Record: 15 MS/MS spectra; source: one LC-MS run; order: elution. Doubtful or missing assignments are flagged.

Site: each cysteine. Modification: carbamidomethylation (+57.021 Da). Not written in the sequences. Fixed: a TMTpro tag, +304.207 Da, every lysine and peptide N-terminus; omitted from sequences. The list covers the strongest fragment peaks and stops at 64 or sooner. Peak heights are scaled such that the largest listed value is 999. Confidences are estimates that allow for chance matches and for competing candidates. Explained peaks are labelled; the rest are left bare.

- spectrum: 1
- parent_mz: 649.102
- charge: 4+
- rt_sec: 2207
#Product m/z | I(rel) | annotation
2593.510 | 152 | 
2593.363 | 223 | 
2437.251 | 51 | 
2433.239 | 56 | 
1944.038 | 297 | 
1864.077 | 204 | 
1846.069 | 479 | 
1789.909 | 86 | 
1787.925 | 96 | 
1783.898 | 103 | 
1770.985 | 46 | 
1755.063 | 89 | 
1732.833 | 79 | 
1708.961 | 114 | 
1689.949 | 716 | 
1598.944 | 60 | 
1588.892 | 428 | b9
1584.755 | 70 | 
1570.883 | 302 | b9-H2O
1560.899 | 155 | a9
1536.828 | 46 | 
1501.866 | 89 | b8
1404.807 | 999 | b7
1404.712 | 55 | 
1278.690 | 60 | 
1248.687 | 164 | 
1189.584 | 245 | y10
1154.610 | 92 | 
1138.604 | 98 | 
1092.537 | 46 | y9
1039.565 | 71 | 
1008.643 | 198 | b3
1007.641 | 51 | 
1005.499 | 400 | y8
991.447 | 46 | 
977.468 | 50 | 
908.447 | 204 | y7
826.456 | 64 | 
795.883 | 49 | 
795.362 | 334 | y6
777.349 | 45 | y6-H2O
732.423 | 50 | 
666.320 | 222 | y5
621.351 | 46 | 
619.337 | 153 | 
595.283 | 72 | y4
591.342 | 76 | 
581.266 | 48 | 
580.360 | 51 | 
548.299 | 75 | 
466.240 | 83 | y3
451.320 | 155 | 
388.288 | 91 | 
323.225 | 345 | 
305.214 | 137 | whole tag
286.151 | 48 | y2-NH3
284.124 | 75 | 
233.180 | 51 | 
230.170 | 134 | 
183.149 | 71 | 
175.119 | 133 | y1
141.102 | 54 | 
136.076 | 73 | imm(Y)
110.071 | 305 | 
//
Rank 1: KRDPPSDPSPLEAEYQR
P(correct): 99%
Modifications: only the fixed ones; Bond coverage: 10 of 16; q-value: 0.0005

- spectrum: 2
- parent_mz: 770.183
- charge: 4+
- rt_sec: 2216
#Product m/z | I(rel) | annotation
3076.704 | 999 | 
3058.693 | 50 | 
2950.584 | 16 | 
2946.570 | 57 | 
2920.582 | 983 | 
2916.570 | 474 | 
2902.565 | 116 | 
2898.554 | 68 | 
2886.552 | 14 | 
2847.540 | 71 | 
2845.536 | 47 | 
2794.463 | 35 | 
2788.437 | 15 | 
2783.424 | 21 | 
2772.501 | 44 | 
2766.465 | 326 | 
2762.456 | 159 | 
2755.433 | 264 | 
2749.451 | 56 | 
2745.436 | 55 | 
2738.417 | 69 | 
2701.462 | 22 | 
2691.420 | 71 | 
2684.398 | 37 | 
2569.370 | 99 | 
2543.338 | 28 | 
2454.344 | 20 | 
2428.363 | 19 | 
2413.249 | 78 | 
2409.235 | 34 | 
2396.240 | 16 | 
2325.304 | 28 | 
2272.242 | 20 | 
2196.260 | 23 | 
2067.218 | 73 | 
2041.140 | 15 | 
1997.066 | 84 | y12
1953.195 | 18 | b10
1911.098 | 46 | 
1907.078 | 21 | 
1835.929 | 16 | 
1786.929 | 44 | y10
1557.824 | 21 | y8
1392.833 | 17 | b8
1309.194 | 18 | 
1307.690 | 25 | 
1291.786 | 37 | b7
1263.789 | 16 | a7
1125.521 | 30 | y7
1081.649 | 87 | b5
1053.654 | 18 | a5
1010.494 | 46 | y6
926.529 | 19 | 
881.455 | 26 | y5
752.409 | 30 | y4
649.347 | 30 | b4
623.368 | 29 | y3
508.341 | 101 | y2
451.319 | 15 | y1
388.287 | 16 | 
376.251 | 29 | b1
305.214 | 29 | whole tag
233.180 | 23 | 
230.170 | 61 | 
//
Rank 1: ASGEKPITQKDEEEDGK
P(correct): 90%
Modifications: only the fixed ones; Bond coverage: 13 of 16; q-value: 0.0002

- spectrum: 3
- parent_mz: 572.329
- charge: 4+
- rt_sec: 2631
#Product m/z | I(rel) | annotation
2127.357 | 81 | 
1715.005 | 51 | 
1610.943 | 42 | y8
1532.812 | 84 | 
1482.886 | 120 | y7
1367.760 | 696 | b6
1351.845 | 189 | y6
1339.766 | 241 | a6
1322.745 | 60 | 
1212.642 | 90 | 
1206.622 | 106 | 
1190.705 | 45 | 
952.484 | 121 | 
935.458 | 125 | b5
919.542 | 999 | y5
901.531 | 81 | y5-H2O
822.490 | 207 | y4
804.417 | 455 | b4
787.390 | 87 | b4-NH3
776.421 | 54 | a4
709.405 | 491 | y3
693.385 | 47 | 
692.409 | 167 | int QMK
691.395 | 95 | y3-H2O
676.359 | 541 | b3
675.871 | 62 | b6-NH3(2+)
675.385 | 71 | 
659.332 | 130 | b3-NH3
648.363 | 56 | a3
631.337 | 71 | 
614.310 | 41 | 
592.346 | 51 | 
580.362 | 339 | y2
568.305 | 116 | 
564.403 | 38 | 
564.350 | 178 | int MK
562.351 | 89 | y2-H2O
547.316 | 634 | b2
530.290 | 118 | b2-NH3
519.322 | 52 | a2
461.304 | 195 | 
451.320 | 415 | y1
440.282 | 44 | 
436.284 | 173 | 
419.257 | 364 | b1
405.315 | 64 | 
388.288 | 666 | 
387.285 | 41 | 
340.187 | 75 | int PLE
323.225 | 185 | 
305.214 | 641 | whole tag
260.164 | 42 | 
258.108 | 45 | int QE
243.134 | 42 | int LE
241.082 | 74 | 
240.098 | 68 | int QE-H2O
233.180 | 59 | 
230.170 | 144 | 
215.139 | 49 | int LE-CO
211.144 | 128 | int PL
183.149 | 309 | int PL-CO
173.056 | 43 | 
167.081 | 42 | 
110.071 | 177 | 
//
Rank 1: NQEQMKPLEEK
P(correct): 99%
Modifications: only the fixed ones; Bond coverage: 10 of 10; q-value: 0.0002

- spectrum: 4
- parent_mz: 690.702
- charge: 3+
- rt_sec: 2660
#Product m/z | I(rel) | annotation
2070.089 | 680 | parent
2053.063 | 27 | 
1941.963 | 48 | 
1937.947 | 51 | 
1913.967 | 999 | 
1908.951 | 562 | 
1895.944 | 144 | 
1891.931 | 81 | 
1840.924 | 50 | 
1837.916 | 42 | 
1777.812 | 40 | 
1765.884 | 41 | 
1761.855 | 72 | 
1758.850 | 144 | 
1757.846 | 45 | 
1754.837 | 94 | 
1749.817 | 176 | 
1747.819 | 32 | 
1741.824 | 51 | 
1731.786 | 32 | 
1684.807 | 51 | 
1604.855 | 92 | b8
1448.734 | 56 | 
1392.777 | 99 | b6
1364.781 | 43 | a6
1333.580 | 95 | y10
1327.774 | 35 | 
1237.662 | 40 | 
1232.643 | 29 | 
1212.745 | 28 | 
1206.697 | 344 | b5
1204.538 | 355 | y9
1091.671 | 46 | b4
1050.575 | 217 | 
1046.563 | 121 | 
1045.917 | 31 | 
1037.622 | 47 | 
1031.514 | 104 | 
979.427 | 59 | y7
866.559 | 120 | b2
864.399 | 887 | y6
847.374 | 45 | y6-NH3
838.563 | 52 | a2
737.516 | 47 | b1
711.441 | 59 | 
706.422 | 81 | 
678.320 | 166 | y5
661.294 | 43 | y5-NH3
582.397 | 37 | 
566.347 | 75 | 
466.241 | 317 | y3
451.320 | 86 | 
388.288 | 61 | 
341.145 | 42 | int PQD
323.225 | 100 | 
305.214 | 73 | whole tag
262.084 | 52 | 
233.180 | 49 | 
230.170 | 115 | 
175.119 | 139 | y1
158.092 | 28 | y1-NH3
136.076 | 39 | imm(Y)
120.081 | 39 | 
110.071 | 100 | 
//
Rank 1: KEPQDWPDQYR
P(correct): 99%
Modifications: only the fixed ones; Bond coverage: 7 of 10; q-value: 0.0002

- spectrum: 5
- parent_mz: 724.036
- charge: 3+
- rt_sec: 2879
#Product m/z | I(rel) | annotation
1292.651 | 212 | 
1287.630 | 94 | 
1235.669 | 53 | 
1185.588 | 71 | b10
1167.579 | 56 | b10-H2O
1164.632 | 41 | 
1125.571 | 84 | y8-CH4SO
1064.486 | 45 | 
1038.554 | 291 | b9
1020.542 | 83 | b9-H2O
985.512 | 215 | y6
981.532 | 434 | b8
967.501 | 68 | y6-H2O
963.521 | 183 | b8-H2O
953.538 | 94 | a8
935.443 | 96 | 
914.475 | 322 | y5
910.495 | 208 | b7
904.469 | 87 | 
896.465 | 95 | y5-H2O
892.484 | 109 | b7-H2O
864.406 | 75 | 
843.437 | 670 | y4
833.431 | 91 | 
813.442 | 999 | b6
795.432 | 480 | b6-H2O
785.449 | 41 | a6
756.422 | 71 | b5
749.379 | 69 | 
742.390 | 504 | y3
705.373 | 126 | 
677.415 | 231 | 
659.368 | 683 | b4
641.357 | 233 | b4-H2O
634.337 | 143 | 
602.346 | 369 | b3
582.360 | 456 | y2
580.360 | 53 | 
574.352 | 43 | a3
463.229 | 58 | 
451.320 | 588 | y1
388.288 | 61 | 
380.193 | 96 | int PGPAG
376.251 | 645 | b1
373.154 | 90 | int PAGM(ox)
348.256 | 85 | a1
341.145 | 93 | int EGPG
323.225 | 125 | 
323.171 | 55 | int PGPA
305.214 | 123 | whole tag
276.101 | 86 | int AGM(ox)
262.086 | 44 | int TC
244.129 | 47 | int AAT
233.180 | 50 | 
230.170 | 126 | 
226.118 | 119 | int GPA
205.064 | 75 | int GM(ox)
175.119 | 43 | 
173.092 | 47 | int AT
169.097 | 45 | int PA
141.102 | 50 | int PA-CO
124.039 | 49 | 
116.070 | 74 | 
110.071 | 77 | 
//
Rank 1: APEGPGPAGM(ox)AATCMK
P(correct): 99%
Modifications: oxidation on M10; Bond coverage: 14 of 15; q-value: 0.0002

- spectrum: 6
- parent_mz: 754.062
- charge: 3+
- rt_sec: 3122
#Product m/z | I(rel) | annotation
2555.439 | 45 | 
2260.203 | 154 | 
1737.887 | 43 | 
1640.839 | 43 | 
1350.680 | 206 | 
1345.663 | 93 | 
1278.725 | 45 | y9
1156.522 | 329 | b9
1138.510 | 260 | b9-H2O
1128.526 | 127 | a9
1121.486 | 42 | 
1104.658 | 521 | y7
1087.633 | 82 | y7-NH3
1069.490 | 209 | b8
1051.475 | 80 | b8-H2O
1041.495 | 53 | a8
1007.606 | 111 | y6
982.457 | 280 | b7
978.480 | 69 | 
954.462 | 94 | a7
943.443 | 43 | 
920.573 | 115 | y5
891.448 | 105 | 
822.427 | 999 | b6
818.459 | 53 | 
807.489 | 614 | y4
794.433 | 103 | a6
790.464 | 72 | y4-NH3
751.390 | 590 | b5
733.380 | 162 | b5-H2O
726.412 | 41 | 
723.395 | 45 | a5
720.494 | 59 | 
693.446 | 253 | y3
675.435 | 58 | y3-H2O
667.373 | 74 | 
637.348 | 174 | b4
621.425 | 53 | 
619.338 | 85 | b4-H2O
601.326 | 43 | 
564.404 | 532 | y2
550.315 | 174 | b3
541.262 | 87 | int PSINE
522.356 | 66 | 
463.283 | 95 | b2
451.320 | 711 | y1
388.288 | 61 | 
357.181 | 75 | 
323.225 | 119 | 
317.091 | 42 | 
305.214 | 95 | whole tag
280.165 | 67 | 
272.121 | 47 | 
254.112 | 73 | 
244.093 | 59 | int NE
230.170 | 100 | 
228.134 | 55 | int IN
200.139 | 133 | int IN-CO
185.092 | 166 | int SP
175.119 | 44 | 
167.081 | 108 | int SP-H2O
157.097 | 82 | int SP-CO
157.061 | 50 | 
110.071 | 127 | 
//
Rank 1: GTSSNACSSPSINELK
P(correct): 99%
Modifications: only the fixed ones; Bond coverage: 14 of 15; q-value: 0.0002

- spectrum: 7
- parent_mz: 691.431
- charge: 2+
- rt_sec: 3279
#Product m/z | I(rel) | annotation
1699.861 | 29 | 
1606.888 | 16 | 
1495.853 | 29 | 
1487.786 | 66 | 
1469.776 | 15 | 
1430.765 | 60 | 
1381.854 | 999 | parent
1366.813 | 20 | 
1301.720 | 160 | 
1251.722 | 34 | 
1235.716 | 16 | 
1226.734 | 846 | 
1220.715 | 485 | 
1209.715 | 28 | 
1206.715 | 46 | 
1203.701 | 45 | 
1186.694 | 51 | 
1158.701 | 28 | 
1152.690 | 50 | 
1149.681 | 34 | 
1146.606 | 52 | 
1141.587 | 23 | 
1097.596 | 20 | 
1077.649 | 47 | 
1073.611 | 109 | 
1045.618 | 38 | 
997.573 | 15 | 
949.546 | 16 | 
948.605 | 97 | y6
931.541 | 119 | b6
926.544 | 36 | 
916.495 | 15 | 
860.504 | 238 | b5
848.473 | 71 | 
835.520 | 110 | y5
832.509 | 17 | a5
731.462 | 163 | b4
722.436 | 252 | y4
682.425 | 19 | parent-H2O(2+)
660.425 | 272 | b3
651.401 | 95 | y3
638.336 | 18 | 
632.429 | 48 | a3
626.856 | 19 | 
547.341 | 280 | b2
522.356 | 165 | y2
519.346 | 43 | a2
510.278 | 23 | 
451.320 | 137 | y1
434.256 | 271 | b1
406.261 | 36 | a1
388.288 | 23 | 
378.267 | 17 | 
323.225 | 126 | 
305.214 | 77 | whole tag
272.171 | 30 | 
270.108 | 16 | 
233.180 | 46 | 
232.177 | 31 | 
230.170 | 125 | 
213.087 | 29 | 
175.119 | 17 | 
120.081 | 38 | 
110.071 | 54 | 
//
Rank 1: ELIAEAK
P(correct): 45%
Other candidates: ELLAEAK (confidence 45%)
Leucine and isoleucine cannot be told apart here.

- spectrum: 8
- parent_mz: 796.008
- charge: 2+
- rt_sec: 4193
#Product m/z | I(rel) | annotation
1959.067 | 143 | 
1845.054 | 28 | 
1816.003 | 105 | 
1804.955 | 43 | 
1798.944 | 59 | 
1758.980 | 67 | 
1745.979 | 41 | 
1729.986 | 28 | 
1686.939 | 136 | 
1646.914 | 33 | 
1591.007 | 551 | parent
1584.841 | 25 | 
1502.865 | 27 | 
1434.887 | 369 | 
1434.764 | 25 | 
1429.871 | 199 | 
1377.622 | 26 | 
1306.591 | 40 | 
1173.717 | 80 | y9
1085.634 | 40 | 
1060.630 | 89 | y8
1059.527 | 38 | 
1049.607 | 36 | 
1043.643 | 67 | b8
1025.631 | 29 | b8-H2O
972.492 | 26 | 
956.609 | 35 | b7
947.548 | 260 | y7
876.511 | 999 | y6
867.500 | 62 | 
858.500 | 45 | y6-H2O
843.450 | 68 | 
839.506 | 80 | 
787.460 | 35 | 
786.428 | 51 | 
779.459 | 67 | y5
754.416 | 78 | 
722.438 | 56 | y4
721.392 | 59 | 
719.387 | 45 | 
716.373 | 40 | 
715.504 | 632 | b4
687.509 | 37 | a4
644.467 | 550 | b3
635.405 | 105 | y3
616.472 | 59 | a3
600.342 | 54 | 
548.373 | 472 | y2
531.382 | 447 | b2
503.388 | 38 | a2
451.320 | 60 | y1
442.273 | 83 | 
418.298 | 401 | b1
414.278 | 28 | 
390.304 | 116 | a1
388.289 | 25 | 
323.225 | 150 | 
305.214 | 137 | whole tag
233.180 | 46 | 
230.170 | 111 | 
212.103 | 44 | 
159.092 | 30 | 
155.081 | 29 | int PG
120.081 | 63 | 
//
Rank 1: LLLAPGSSPK
P(correct): 99%
Modifications: only the fixed ones; Bond coverage: 9 of 9; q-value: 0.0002

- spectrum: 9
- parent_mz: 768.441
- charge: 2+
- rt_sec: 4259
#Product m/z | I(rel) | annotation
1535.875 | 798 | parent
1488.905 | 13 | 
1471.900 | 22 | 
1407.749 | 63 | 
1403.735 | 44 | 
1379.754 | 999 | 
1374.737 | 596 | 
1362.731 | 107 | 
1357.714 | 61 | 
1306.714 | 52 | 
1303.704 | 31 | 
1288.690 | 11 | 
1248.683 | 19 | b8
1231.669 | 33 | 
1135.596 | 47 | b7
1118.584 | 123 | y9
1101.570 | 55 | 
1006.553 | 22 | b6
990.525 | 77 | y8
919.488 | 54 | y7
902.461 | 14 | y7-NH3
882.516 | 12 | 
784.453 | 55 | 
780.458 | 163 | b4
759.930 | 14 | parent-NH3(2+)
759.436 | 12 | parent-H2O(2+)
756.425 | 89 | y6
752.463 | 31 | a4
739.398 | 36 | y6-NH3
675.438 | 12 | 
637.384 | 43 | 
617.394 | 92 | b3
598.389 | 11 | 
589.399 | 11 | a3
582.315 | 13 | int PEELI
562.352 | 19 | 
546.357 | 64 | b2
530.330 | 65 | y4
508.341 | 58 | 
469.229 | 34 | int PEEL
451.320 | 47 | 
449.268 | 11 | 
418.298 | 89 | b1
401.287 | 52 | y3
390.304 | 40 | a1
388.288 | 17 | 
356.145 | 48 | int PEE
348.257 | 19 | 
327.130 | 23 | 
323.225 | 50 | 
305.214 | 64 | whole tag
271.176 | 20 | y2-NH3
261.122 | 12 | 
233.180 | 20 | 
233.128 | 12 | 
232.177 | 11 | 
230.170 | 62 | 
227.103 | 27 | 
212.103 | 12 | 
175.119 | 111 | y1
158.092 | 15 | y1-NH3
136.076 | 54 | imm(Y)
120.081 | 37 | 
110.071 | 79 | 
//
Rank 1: LQAYPEELIR
P(correct): 99%
Modifications: only the fixed ones; Bond coverage: 8 of 9; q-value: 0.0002

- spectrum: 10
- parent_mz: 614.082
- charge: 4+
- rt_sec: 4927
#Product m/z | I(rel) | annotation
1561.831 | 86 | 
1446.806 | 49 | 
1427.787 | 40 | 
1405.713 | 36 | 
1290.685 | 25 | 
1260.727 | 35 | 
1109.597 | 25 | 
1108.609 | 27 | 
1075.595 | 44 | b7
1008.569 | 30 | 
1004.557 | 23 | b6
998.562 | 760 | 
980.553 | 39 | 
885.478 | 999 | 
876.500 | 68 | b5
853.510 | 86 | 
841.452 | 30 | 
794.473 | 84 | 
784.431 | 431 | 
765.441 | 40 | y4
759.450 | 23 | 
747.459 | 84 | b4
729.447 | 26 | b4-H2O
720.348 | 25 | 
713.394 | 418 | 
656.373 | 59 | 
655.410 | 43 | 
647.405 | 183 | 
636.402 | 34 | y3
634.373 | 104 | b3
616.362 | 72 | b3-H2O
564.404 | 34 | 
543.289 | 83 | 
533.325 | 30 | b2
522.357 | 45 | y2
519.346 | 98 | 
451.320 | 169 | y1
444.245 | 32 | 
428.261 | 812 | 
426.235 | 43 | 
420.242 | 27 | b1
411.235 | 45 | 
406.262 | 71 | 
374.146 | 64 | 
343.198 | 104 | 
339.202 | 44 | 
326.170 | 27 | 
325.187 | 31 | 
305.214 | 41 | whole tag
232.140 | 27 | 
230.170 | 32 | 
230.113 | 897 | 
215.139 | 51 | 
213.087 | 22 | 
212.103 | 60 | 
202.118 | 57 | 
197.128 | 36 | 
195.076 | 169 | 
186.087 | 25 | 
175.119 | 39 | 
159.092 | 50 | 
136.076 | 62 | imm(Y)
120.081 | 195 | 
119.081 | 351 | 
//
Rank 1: DLTLEQAYSYTVENAK
P(correct): 90%
Modifications: only the fixed ones; Bond coverage: 11 of 15; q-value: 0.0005

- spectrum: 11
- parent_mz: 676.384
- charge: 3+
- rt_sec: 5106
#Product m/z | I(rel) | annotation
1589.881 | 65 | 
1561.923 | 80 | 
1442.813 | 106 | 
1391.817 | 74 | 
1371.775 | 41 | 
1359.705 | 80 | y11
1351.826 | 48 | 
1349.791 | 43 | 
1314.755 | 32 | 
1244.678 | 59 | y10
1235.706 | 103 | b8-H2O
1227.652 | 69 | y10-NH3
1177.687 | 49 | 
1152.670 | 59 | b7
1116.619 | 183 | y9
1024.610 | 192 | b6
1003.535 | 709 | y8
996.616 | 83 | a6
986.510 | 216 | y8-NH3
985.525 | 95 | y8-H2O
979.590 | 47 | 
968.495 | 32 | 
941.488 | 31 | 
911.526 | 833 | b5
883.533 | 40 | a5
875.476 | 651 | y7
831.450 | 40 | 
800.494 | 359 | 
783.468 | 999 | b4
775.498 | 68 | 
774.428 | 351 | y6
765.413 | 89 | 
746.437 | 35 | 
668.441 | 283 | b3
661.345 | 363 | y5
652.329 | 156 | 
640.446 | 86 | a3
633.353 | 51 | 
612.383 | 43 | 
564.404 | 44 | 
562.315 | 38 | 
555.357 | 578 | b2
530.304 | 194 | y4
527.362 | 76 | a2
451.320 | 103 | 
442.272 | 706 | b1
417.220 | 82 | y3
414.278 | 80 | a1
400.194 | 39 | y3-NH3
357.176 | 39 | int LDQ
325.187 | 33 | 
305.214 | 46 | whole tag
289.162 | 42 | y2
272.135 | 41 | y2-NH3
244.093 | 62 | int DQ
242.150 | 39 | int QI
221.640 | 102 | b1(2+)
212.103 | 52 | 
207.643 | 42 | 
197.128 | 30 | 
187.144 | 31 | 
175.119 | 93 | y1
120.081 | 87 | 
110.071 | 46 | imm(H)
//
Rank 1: HLLDQIQTLMLQNR
P(correct): 99%
Modifications: only the fixed ones; Bond coverage: 13 of 13; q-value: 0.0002

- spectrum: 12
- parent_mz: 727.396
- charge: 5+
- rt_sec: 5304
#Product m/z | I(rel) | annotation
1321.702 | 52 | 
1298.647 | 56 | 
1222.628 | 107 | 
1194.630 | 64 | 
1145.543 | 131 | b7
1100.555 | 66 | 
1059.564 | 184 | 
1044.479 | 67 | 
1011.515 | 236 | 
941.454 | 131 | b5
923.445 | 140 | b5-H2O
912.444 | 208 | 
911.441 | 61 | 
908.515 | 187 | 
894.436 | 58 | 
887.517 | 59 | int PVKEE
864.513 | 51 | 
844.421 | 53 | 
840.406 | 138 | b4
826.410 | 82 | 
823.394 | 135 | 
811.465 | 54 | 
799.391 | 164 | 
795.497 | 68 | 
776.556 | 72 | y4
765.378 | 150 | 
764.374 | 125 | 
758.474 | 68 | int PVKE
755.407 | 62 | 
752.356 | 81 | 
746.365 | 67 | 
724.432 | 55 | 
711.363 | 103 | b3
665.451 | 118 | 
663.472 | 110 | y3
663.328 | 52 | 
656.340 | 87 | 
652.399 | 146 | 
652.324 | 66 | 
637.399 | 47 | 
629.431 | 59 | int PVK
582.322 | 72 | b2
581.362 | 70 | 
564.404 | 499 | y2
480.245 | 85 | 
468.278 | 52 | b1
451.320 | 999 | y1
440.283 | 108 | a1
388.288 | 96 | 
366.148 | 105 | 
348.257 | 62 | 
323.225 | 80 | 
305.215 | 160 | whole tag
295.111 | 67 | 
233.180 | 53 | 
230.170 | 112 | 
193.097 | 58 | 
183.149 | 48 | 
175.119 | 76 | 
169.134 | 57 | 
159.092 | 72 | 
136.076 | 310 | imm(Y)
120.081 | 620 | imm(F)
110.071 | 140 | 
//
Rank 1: YNEETFGYEVPVKEEGDYVLVLK
P(correct): 90%
Modifications: only the fixed ones; Bond coverage: 10 of 22; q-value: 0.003
Probable second peptide in the scan: EDNTFVCTLETLK, charge 3, m/z 726.72; its peaks: 663.328 b3, 665.451 y3, 764.374 b4, 911.441 b5

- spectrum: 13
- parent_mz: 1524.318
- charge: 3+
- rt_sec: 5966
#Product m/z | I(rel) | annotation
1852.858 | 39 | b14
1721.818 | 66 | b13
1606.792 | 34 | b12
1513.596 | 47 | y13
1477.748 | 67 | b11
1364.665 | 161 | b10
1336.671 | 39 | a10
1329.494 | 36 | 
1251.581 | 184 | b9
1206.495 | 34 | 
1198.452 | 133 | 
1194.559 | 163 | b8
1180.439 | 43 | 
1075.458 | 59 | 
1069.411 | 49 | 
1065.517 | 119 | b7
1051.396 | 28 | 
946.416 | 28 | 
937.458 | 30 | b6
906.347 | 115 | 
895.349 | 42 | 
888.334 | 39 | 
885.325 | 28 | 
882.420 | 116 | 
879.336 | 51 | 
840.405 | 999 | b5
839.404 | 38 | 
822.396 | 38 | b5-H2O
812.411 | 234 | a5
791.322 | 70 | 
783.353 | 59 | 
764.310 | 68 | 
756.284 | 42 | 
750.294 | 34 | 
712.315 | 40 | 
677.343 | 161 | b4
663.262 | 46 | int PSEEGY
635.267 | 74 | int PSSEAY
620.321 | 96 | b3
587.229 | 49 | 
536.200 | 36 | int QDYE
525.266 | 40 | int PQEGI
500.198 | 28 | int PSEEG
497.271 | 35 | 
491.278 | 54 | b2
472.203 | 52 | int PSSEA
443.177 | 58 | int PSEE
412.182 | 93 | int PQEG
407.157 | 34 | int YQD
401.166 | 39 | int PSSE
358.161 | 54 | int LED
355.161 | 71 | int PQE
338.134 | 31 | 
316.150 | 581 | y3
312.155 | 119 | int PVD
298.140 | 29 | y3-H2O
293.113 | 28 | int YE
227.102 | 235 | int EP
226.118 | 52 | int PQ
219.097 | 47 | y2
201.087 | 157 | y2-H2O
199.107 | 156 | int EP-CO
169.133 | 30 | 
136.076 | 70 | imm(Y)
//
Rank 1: GEEGYPQEGILEDMPVDPSSEAYEMPSEEGYQDYEPEA
P(correct): 90%
Modifications: only the fixed ones; Bond coverage: 16 of 37; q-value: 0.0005

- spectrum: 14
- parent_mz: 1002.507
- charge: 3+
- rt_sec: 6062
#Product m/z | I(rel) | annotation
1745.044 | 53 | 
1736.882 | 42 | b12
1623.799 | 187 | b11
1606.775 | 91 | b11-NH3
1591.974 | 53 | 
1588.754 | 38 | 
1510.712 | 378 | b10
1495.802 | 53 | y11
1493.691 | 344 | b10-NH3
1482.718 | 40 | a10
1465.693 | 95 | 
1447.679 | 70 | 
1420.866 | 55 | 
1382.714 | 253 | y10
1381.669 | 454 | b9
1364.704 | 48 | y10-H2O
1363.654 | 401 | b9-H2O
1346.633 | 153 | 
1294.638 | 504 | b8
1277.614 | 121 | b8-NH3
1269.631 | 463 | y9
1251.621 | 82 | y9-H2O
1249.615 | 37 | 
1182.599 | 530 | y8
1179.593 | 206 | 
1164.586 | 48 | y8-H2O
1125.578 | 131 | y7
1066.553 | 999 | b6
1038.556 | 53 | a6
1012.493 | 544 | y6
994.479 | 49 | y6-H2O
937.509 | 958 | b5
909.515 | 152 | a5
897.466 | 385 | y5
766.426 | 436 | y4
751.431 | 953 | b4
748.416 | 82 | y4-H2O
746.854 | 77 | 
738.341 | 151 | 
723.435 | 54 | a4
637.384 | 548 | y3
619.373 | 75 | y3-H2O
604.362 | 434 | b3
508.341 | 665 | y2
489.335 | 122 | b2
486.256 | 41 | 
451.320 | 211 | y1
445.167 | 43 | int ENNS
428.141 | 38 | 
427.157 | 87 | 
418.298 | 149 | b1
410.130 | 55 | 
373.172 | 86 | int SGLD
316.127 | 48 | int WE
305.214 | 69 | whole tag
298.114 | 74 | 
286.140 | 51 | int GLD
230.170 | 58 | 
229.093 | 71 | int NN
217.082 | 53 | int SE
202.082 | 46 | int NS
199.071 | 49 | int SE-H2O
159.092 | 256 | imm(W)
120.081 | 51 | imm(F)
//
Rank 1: LADFWENNSEILSGLDMEEGK
P(correct): 99%
Modifications: only the fixed ones; Bond coverage: 19 of 20; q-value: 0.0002

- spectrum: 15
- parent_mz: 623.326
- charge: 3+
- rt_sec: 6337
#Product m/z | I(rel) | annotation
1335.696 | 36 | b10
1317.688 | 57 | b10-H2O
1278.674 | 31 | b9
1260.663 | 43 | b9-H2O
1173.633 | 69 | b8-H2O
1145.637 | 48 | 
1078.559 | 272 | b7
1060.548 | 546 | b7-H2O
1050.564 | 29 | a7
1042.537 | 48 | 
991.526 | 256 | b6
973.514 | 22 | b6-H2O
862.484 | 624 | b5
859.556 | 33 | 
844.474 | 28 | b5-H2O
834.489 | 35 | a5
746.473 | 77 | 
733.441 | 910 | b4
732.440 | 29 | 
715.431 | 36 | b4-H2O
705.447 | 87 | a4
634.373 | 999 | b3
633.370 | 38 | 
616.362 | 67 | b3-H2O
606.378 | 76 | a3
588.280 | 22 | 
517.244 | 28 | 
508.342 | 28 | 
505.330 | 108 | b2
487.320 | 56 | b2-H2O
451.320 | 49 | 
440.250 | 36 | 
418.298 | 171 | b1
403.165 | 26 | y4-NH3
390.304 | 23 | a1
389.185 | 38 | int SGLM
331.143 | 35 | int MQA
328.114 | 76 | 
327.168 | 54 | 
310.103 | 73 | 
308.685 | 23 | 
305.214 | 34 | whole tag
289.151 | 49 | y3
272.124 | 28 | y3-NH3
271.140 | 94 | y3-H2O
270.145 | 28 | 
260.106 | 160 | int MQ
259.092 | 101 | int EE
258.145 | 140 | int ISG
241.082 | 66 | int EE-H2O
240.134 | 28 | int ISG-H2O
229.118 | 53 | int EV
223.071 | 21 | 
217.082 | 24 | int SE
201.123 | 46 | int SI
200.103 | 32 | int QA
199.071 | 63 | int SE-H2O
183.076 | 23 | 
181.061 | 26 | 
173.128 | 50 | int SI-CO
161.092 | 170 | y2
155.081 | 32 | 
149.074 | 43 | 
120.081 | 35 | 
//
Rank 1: LSEVEESISGLMQAA
P(correct): 99%
Modifications: only the fixed ones; Bond coverage: 11 of 14; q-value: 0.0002

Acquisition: Source species: Rattus norvegicus. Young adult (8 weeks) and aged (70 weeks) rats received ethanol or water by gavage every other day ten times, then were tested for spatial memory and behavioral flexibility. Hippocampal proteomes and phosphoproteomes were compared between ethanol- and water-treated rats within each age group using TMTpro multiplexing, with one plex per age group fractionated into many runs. Experimental condition: material: hippocampus; time: young adult (8 weeks old at start); tmt mix: ethanol gavage and water gavage rats; fraction: 23. Digestion was done with trypsin. The peptides were measured on Q Exactive HF.